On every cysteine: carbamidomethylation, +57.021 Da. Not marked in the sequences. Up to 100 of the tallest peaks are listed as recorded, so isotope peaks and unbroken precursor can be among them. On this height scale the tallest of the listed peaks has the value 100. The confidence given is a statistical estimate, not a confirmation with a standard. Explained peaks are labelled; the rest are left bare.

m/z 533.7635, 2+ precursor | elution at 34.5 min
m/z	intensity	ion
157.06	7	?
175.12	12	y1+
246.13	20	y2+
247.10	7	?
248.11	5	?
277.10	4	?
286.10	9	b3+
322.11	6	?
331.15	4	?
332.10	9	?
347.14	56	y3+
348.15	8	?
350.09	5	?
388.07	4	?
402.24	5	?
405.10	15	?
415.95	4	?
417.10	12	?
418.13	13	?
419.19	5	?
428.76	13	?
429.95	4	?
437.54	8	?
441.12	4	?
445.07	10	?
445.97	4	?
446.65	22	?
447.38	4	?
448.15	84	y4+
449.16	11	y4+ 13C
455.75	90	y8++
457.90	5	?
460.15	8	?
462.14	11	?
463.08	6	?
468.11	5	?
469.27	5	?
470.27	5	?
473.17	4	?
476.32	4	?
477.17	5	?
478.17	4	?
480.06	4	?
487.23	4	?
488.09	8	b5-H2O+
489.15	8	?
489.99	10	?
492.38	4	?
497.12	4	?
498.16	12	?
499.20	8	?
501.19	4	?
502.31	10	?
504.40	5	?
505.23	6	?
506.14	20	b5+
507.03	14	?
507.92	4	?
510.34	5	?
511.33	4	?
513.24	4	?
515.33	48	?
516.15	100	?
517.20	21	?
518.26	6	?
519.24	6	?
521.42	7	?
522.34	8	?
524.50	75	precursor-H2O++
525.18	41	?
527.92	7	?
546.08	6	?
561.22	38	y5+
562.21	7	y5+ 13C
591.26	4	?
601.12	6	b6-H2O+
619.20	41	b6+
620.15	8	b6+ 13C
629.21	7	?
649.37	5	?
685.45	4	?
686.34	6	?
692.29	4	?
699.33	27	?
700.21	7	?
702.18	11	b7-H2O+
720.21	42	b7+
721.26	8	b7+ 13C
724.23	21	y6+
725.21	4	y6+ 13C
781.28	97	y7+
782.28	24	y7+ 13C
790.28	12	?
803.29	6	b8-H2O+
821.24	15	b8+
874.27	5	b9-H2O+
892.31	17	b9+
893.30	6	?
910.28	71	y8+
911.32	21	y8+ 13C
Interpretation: GVEGM(diox)ITTAR
Assignment confidence: 90%
PTMs: dioxidation on M5
Explained intensity: 55%
Backbone bonds with an ion: 8 of 9
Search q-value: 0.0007
Precursor neutral mass: 1065.512 Da

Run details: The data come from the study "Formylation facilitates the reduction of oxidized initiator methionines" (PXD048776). This sample is of Escherichia coli origin. Sample details: method: C18 nanoLC, Orbitrap Fusion Lumos, positive mode, DDA CID. Digestion enzyme: trypsin. The fragments were produced by CID. Fragment masses are of low resolution, good to about 0.5 m/z.